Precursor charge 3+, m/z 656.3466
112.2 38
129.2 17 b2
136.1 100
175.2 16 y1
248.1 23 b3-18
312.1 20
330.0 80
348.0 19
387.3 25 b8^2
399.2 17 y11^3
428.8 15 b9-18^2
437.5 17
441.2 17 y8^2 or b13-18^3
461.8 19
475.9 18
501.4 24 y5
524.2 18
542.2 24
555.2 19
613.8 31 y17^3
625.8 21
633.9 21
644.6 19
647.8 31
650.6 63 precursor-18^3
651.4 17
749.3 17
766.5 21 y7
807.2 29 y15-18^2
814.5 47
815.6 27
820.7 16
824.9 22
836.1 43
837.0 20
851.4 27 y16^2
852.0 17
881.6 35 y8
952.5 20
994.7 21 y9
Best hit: GAHAHDIATVIDHQGVAVR - 0.99
Calculated monoisotopic mass: 1966.0133 Da | Mass error: +2.4 ppm | Matched intensity: 35% | Cleavages seen: 8 of 18 | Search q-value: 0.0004 | Order not fixed by the main ion series: G1-A2, A4-A8, T9-V10, H13-Q14, G15-V18

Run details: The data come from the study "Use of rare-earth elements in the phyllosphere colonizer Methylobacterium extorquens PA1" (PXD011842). The sample analysed here came from Methylorubrum extorquens PA1. The sample: strain: PA1; material: bacterial cells. The proteins were cleaved with trypsin. MS instrument: Orbitrap Fusion | fragmentation: HCD. Expect fragment mass errors of up to 0.5 m/z.